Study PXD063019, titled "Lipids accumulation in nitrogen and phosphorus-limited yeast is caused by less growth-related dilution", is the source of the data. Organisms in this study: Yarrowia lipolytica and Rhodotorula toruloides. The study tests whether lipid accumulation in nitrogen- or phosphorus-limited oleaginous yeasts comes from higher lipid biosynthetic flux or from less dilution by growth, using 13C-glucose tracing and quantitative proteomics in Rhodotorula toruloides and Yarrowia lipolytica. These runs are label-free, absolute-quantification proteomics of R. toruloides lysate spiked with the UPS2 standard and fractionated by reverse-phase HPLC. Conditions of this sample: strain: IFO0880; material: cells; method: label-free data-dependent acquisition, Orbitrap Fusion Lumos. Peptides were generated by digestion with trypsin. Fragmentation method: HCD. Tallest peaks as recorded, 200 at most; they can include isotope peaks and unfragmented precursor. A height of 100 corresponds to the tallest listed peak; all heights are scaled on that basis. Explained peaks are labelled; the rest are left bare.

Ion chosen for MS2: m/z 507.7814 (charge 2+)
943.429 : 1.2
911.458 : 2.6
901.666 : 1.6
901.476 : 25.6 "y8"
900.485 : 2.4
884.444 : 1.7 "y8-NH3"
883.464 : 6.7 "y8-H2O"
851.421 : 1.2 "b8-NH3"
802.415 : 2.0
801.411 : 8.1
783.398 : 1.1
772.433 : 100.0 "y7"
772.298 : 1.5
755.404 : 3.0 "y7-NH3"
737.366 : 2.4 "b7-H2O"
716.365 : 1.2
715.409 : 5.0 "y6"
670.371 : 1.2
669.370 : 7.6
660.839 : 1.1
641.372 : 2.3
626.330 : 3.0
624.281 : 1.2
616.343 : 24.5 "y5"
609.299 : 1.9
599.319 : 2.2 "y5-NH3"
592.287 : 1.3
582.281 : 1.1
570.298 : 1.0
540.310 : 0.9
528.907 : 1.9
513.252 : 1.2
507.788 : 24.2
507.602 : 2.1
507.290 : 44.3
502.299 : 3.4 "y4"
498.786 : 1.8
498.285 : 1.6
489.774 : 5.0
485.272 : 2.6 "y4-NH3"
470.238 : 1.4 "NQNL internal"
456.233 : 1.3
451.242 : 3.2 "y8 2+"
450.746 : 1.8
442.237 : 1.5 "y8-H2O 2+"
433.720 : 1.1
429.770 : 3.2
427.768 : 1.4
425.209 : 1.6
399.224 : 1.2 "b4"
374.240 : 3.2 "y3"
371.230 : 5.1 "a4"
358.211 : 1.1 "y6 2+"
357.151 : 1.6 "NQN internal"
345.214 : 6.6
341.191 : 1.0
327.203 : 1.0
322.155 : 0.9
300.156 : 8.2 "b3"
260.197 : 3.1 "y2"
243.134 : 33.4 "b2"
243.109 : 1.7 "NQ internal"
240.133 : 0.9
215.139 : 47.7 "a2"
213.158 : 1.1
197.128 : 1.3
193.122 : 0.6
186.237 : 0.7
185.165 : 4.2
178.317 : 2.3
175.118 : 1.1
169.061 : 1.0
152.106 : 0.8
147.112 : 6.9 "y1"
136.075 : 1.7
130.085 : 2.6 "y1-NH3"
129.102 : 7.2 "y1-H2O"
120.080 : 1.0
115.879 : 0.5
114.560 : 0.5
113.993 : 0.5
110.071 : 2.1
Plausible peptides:
  LEGVNQNLK: 99%
Mods: none
Elemental formula: C43H75N13O15
Calculated mass: 1013.5506 Da
Error: -2.3 ppm
Cleavages seen: 8 of 8